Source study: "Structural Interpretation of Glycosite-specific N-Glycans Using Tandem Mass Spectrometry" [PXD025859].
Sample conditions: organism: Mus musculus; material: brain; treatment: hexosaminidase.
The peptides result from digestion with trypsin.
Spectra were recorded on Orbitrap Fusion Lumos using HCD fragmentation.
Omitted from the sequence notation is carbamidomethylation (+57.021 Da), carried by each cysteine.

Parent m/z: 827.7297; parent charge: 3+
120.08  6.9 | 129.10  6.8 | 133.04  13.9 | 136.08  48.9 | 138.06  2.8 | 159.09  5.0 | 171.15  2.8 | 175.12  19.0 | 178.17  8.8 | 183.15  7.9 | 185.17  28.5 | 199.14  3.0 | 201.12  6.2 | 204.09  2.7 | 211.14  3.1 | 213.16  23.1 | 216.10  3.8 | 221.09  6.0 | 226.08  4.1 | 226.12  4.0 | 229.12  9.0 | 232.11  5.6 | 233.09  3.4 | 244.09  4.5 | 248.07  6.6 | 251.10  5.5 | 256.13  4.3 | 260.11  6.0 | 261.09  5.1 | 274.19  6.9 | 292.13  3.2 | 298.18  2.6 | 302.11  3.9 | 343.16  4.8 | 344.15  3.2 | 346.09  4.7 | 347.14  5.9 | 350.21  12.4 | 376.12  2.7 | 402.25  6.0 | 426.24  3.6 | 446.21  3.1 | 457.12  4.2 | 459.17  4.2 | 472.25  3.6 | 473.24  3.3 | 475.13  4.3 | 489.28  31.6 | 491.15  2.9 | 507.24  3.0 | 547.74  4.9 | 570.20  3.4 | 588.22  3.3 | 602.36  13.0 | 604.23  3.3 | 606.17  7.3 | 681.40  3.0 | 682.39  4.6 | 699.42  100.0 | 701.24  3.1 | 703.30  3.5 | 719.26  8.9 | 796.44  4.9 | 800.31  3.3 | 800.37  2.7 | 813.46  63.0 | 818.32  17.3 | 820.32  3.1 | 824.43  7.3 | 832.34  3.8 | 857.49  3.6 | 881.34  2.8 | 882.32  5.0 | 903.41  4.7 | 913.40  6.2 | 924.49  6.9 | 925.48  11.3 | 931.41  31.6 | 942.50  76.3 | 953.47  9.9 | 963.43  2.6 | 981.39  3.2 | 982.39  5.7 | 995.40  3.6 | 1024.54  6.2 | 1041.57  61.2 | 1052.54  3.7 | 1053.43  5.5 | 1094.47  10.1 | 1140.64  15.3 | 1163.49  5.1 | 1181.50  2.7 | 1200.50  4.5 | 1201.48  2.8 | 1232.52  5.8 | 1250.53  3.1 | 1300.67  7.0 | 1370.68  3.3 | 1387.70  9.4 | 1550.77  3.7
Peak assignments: y1 +R 175.12 | y2 +V 274.19 | y3 +Q 402.25 | y4 +S 489.28 | y5 +I 602.36 | y6 +P 699.42 | y6²⁺ 350.21 | y7 +N 813.46 | y8 +E 942.50 | y9 +V 1041.57 | y10 +V 1140.64 | y11 +C 1300.67 | y12 +S 1387.70 | y13 +Y 1550.77 | b2 +VL 213.16 | b4 +ME 473.24 | b6 +DD 703.30 | b7 +D 818.32 | b8 +L 931.41 | b9 +Y 1094.47 | b10 +S 1181.50 | y4-NH3 472.25 | y6-H2O 681.40 | y6-NH3 682.39 | y7-NH3 796.44 | y8-H2O 924.49 | y8-NH3 925.48 | y9-NH3 1024.54 | y12-NH3 1370.68 | b7-H2O 800.31 | b8-H2O 913.40 | b10-H2O 1163.49 | a2 185.17 | a8 903.41 | internal VV-CO 171.15 | internal PI-CO 183.15 | internal VV 199.14 | internal IS 201.12 | internal PI 211.14 | internal SQ 216.10 | internal EN-H2O 226.08 | internal DL 229.12 | internal CV-CO 232.11 | internal ME-CO 233.09 | internal EN 244.09 | internal SC 248.07 | internal YS 251.10 | internal CV 260.11 | internal ME 261.09 | internal PIS 298.18 | internal VEN 343.16 | internal DDL 344.15 | internal DDD 346.09 | internal SCV 347.14 | internal MED 376.12 | internal PISQ 426.24 | internal SCVV 446.21 | internal DDDL 459.17 | internal EDDD 475.13 | internal MEDD 491.15 | C(cam) immonium 133.04 | Y immonium 136.08
Assignment: VLMEDDDLYSCVVENPISQVR, 99%
Modifications: only the fixed ones; Molecular formula: C105H169N27O38S2; Monoisotopic mass: 2480.1563 Da; Explained intensity: 82%; Bonds covered: 17 of 20; Protein match: Hepatic and glial cell adhesion molecule (Hepacam, Q640R3); Position in protein: 207-227; Species: Mus musculus; Neutral mass: 2480.167 Da